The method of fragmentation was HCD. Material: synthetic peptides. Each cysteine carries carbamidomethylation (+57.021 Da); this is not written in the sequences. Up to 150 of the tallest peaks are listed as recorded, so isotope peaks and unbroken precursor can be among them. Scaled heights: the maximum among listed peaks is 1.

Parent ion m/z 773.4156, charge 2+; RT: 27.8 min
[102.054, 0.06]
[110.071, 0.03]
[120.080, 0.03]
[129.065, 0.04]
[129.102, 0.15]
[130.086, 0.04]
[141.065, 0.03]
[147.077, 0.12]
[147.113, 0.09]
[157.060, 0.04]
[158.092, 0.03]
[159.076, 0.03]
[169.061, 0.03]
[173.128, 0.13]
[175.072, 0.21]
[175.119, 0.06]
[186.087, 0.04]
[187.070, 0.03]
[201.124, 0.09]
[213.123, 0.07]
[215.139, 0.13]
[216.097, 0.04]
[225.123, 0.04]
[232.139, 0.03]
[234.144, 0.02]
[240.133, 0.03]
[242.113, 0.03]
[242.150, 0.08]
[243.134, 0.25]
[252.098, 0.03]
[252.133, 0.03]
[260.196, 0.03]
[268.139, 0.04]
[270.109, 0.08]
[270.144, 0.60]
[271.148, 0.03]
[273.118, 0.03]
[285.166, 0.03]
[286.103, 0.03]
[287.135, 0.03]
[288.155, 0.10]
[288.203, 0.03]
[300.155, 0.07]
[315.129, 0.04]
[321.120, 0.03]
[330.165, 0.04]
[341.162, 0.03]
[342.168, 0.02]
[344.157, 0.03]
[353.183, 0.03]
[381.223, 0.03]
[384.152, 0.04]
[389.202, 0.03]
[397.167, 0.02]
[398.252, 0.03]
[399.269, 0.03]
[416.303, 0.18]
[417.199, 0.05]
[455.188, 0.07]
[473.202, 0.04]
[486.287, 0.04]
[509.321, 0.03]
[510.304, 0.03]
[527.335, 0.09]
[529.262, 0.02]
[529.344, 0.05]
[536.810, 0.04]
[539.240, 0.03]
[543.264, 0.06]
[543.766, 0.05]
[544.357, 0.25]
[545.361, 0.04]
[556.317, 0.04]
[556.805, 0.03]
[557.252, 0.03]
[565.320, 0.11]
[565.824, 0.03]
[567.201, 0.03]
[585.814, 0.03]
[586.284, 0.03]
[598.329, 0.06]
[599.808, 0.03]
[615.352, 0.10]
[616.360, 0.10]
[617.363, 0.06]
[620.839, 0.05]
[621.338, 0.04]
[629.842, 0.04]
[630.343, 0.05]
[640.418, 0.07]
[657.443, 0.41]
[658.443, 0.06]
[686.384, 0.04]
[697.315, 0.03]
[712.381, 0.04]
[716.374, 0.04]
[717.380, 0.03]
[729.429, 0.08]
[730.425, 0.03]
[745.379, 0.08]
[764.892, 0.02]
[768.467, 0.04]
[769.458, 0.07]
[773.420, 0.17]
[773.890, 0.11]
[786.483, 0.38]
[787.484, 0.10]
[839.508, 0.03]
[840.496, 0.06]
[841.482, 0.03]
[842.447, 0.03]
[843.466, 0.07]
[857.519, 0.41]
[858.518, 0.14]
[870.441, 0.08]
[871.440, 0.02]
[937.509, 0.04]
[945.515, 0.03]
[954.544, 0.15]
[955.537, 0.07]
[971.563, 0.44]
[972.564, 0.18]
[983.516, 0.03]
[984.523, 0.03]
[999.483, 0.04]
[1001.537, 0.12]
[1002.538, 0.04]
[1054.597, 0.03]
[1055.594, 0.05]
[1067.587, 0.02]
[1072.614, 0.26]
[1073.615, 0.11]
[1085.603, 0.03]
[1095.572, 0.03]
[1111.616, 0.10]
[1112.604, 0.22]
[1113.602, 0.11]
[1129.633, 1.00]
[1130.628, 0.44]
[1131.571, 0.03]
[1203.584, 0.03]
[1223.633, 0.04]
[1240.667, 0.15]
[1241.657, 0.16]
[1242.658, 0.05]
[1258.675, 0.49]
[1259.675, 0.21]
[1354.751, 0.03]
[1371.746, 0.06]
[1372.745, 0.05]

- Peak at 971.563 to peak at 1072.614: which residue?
  They sit 101.051 apart, and that matches threonine (T) (residue mass 101.048).

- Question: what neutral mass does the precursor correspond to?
  Computed: 1544.817 Da. Method: (m/z − 1.00728) × 2.

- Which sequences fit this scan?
  #1 SSLEGTNAEIQRLK, secure, 99%

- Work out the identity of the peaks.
  147.113 y1, 260.196 y2, 416.303 y3, 544.357 y4, 657.443 y5, 786.483 y6, 857.519 y7, 971.563 y8, 486.287 y8^2, 1072.614 y9, 536.810 y9^2, 1129.633 y10, 565.320 y10^2, 1258.675 y11, 629.842 y11^2, 686.384 y12^2, 175.072 b2, 288.155 b3, 417.199 b4, 129.102 y1-H2O, 130.086 y1-NH3, 399.269 y3-NH3, 527.335 y4-NH3, 640.418 y5-NH3, 768.467 y6-H2O, 769.458 y6-NH3, 839.508 y7-H2O, 840.496 y7-NH3, 954.544 y8-NH3, 1054.597 y9-H2O, 1055.594 y9-NH3, 1111.616 y10-H2O, 1112.604 y10-NH3, 556.317 y10-H2O^2, 556.805 y10-NH3^2, 1240.667 y11-H2O, 1241.657 y11-NH3, 620.839 y11-H2O^2, 157.060 b2-H2O, 270.144 b3-H2O, 557.252 b6-H2O, 147.077 a2, 389.202 a4, 773.420 parent^2, 141.065 int GT-H2O, 158.092 int NA-CO, 159.076 int GT, 169.061 int EG-H2O, 173.128 int SL-CO, 186.087 int NA, 187.070 int EG, 201.124 int SL, 215.139 int LE-CO, 216.097 int TN, 225.123 int LE-H2O, 242.150 int IQ, 243.134 int LE, 273.118 int GTN, 285.166 int QR, 287.135 int TNA, 300.155 int LEG, 315.129 int NAE, 330.165 int SLE, 344.157 int GTNA, 398.252 int IQR, 102.054 E immonium, 271.148 b3-H2O+i, 545.361 y4+i, 565.824 y10^2+i, 621.338 y11-H2O^2+i, 630.343 y11^2+i, 658.443 y5+i, 787.484 y6+i, 858.518 y7+i, 972.564 y8+i, 1073.615 y9+i, 1113.602 y10-NH3+i, 1130.628 y10+i, 1242.658 y11-NH3+i, 1259.675 y11+i

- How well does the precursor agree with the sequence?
  Calculated m/z: 773.4152; error: +0.5 ppm.